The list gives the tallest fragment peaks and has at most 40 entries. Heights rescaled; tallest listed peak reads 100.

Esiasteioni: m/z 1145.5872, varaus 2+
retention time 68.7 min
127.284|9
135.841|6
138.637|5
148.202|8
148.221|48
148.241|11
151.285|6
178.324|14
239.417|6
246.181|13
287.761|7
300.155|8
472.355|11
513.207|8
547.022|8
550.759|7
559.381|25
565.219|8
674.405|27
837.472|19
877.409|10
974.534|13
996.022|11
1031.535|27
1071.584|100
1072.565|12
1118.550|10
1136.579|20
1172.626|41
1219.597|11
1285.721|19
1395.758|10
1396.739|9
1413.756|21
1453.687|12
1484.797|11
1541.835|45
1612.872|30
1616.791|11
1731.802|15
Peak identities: {"246.181": "y2 +VK", "472.355": "y4 +LL", "559.381": "y5 +S", "674.405": "y6 +D", "837.472": "y7 +Y", "974.534": "y8 +H", "1071.584": "y9 +P", "1172.626": "y10 +T", "1285.721": "y11 +I", "1413.756": "y12 +Q", "1484.797": "y13 +A", "1541.835": "y14 +G", "1612.872": "y15 +A", "996.022": "y19²⁺", "1031.535": "y20²⁺ +A", "300.155": "b3 +LDA", "877.409": "b10", "1118.550": "b12 +QI", "1219.597": "b13 +T", "1453.687": "b15 +PH", "1616.791": "b16 +Y", "1731.802": "b17 +D", "1395.758": "y12-H2O", "1396.739": "y12-NH3", "1136.579": "precursor-H2O²⁺", "513.207": "int PHYD"}
Best candidate: LDASSGFAGAQITPHYDSLLVK - 99%
Mods: none
Elemental formula: C103H160N26O33
Bonds covered: 15 of 21
Measured neutral mass: 2289.160 Da

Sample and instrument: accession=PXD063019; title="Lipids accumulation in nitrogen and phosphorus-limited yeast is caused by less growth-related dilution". Species listed for the study: Yarrowia lipolytica and Rhodotorula toruloides. Experimental condition: strain: IFO0880; material: cells; method: label-free data-dependent acquisition, Orbitrap Fusion Lumos. Protease: trypsin. Tandem mass spectra were obtained by HCD.